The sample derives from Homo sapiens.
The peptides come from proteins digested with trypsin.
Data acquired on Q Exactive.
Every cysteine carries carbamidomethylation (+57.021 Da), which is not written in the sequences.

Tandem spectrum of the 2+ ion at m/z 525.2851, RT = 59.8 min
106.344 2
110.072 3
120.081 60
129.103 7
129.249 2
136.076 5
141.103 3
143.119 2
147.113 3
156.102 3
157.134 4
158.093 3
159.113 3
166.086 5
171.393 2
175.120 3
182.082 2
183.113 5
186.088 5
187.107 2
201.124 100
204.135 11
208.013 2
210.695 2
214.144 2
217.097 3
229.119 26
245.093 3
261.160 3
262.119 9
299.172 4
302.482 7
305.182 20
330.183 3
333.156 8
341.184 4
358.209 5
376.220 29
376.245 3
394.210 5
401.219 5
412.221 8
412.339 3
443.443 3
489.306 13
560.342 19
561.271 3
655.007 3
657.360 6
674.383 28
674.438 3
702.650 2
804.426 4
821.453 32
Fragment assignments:
120.081	imm F
129.103	y1-H2O
147.113	y1
158.093	internal NA-CO
186.088	internal NA
187.107	y2-NH3
201.124	a2
204.135	y2
229.119	b2
261.160	internal LF
262.119	internal FN
299.172	internal NAI
305.182	y3
333.156	internal FNA
358.209	y4-H2O
376.220	y4
489.306	y5
560.342	y6
561.271	b5
657.360	y7-NH3
674.383	y7
804.426	y8-NH3
821.453	y8
Potential peptides:
1. DLFNAIATGK - near certain
Mods: none | Precursor error: +0.3 ppm | Backbone bonds with an ion: 8 of 9 | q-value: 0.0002 | Species: Homo sapiens | Precursor neutral mass: 1048.556 Da | Stretches of unproven order: D1-L2